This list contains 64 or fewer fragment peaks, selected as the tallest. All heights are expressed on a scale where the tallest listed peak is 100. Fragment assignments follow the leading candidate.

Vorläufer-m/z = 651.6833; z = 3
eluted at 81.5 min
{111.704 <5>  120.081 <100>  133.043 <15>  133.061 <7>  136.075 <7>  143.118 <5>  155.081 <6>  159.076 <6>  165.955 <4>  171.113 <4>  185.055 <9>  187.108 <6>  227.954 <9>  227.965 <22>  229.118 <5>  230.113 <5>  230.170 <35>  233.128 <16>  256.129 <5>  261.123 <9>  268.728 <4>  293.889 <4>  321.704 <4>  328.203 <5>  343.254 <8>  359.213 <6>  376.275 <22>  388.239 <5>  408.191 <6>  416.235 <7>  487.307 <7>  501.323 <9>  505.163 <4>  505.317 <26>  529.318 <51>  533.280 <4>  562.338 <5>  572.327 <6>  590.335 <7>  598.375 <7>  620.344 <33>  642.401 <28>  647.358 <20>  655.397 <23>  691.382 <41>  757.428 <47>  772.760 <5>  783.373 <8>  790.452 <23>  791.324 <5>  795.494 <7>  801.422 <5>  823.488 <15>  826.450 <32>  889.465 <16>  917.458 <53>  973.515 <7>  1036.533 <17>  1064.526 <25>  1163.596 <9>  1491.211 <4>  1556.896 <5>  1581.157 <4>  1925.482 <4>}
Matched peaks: y_1 +K[TMT6plex] = 376.275 | y_2 +E = 505.317 | y_3 +D = 620.344 | y_4 +A = 691.382 | y_5 +V = 790.452 | b_1 +[TMT6plex]-E = 359.213 | b_2 +G = 416.235 | b_3 +I = 529.318 | b_4 +I = 642.401 | b_5 +D = 757.428 | b_6 +C[Carbamidomethyl] = 917.458 | b_7 +F = 1064.526 | b_8 +V = 1163.596 | y_2-H2O = 487.307 | a_2 = 388.239 | a_3 = 501.323 | a_6 = 889.465 | a_7 = 1036.533 | GI-CO internal = 143.118 | GI internal = 171.113 | ID internal = 229.118 | imm. F = 120.081 | imm. C(cam) = 133.043 | intact tag = 230.170
Sequence: [TMT6plex]-EGIIDC[Carbamidomethyl]FVVADEK[TMT6plex]
Estimated probability: 0.99
Modified residues: a TMT 6/10/11-plex tag on the N-terminus, carbamidomethylation on C6 and a TMT 6/10/11-plex tag on K13
Monoisotopic mass: 1952.0331 Da
Cleavages seen: 12 of 12
From protein: Glycylpeptide N-tetradecanoyltransferase (Nmt, O61613)
Location: 355-367
Organism: Drosophila melanogaster

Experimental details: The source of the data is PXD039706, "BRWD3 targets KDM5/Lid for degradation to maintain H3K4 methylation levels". The sample material stems from Drosophila melanogaster. Peptides were generated by digestion with trypsin. Measured on Orbitrap Fusion (HCD).